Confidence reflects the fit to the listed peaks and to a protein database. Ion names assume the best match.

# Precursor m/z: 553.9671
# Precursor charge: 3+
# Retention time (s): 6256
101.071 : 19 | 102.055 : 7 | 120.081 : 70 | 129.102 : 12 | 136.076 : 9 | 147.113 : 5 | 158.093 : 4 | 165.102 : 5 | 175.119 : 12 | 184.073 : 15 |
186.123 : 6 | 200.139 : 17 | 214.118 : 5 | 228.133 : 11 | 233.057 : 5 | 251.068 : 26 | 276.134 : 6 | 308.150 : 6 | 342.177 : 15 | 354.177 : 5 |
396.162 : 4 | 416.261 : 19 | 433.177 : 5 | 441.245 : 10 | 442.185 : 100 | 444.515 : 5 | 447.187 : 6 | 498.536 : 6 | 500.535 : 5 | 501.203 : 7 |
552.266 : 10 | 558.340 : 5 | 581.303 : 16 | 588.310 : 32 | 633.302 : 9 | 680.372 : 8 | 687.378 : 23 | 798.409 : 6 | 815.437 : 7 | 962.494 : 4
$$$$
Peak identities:
120.081	immonium F
588.310	y6
687.378	y7
101.071	a1
416.261	y4
200.139	a2
581.303	b6-H2O
342.177	b3
175.119	y1
228.133	b2
441.245	b4
680.372	b7-H2O
815.437	y8
276.134	FQ internal
186.123	VN-CO internal
798.409	y8-NH3
214.118	VN internal
158.093	y1-NH3
Top hit: (cam)-AVNVGTVFQVGDGIAR
Match confidence: 70%
Alternatives: none in contention

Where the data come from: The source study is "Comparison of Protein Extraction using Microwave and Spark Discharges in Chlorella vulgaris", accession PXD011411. The origin of the sample is Chlorella vulgaris. Experimental condition: material: whole cells; treatment: spark discharge; extract: pellet; time: directly processed. Digestion of the proteins employed trypsin. Note that the data were acquired on Q Exactive with HCD fragmentation.